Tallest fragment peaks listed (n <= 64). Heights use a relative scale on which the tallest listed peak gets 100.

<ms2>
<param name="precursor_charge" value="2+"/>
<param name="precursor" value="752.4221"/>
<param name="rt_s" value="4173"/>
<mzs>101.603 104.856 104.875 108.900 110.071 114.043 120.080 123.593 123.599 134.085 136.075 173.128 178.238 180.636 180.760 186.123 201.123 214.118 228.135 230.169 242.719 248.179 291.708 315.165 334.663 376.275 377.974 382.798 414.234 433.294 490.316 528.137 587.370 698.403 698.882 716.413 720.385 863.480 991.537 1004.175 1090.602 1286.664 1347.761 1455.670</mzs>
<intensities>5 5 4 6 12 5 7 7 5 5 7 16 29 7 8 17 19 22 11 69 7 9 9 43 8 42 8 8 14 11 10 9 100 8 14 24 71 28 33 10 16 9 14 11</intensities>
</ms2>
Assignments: 587.370 is y3, 230.169 is intact tag, 315.165 is b3, 376.275 is y1, 991.537 is y6, 863.480 is y5, 716.413 is y4, 214.118 is int VN, 201.123 is b2, 186.123 is int VN-28, 173.128 is a2, 1090.602 is y7, 414.234 is b4, 228.135 is int VQ, 490.316 is y2, 698.403 is y4-18, 120.080 is imm F
Match: TVNVVQFEPNK[TMT6plex] (prob. 99%)
Modified residues: a TMT 6/10/11-plex tag on K11
Formula: C65[13C]4H111N16[15N]O20
Calculated monoisotopic mass: 1502.8296 Da
Matched intensity: 61%
Backbone bonds with an ion: 9 of 10
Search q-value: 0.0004
Measured neutral mass: 1502.830 Da
Residues the ladder does not order: T1-V2

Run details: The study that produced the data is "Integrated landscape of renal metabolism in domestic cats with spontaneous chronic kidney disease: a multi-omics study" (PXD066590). This sample is of Felis catus origin. The sample: material: kidney cortex. Protein digestion was performed with trypsin. Measured on Orbitrap Fusion Lumos.